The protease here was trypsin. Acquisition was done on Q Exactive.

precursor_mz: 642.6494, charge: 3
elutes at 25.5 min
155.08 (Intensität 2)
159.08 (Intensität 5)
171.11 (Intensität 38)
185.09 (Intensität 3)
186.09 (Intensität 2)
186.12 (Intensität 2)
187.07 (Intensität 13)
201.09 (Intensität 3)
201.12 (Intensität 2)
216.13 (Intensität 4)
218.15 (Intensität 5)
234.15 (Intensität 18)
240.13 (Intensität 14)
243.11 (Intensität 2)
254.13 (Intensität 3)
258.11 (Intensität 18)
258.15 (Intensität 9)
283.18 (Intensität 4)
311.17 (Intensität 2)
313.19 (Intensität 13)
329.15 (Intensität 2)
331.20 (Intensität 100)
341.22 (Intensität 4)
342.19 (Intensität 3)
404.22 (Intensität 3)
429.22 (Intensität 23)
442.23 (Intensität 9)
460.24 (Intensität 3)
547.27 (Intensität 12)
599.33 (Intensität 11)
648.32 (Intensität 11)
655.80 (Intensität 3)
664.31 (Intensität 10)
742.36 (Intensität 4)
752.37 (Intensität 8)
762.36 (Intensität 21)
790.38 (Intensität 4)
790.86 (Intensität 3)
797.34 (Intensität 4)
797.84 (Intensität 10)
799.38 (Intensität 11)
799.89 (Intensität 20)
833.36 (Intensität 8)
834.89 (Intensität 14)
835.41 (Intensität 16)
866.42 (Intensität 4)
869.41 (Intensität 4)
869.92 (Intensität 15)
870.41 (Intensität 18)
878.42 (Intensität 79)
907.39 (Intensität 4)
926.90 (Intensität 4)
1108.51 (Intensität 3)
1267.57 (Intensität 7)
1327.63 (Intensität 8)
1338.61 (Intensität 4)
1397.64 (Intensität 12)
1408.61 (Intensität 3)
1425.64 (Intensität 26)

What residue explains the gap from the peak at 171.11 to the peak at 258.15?
Spacing 87.04 -> serine (S), residue mass 87.03.

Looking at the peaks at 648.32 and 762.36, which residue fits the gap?
It works out to 114.04, which fits asparagine (N) (residue mass 114.04).

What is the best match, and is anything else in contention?
1. GLSANRPPENQNTSEPSK | near certain

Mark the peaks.
- 159.08: int(SA)
- 171.11: b2
- 185.09: int(PS)
- 186.09: int(AN)
- 201.12: int(LS)
- 216.13: y2-H2O
- 234.15: y2
- 240.13: b3-H2O
- 243.11: int(NQ)
- 258.15: b3
- 311.17: b4-H2O
- 313.19: y3-H2O
- 331.20: y3
- 342.19: int(ANR)
- 429.22: int(SANR)
- 442.23: y4-H2O
- 460.24: y4
- 547.27: y5
- 599.33: b6
- 648.32: y6
- 655.80: y12-NH3^2
- 664.31: y12^2
- 742.36: y13^2
- 762.36: y7
- 790.38: y14-H2O^2
- 790.86: y14-NH3^2
- 799.38: y14^2
- 834.89: y15^2
- 869.41: y16-H2O^2
- 869.92: y16-NH3^2
- 878.42: y16^2
- 1327.63: y12

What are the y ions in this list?
y2, y3, y4, y5, y6, y7, y12, y13, y14, y15 and y16.